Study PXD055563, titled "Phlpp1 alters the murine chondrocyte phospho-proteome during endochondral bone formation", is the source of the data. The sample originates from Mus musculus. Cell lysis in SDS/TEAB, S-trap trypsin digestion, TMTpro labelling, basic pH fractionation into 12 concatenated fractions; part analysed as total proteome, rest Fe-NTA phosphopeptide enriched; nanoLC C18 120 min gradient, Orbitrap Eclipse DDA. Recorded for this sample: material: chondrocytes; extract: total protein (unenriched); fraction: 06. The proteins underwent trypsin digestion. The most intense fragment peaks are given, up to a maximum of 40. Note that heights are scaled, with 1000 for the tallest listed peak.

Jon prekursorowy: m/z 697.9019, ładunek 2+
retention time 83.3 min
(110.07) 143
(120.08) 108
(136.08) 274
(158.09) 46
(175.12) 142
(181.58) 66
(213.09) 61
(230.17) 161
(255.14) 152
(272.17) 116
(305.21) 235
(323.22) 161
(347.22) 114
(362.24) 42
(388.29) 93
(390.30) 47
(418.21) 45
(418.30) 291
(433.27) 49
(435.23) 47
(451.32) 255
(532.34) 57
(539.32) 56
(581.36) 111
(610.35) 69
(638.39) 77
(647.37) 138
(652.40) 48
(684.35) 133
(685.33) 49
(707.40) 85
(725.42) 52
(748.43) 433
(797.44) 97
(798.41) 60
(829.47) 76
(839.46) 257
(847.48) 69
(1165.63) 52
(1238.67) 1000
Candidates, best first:
- (+304.21)-GAVDLSLYPR | 0.99
Molecular formula: C57[13C]7H104N14[15N]2O18; Precursor error: +0.2 ppm; Cleavages seen: 8 of 9; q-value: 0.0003; Source protein: Menin (Men1, O88559); Precursor neutral mass: 1393.789 Da; Residues the ladder does not order: L5-S6
Labelled peaks:
m/z 175.12: y1
m/z 272.17: y2
m/z 435.23: y3
m/z 748.43: y6
m/z 362.24: b1
m/z 433.27: b2
m/z 532.34: b3
m/z 647.37: b4
m/z 847.48: b6
m/z 158.09: y1-NH3
m/z 255.14: y2-NH3
m/z 418.21: y3-NH3
m/z 829.47: b6-H2O
m/z 136.08: immonium Y
m/z 305.21: whole tag